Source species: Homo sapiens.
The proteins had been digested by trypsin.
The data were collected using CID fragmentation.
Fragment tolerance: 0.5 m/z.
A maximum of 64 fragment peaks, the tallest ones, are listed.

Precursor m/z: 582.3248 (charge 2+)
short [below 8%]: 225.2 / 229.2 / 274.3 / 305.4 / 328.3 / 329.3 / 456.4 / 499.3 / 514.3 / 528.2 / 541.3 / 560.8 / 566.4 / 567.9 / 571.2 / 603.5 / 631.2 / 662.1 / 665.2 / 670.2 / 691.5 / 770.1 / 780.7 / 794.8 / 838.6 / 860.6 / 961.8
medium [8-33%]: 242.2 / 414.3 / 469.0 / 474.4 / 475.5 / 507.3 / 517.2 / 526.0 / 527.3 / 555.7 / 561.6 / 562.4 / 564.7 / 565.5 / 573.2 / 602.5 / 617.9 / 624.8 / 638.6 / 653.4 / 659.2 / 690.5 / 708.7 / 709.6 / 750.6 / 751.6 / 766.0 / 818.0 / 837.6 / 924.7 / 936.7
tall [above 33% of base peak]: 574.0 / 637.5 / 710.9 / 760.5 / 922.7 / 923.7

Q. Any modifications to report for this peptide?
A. Yes, it carries carbamidomethylation on D3.

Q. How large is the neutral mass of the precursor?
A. A neutral mass of 1162.635 Da follows from (m/z − 1.00728) × 2.

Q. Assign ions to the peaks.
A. y2 +VR = 274.3, y4 +SI = 474.4, y5 +Y = 637.5, y6 +L = 750.6, y7 +D[Carbamidomethyl] = 922.7, y8^2+ +Q = 526.0, b2 +LQ = 242.2, b3 +D[Carbamidomethyl] = 414.3, b4 +L = 527.3, b5 +Y = 690.5, y4-H2O = 456.4, b2-NH3 = 225.2, b6-NH3 = 760.5, parent-H2O^2+ = 573.2, y4 13C = 475.5, b4 13C = 528.2, y5 13C = 638.6, b5 13C = 691.5, y6 13C = 751.6, y7 13C = 923.7

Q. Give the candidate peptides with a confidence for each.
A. LQD[Carbamidomethyl]LYSIVR
Estimated probability: 90%

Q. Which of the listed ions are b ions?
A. b2, b3, b4 and b5.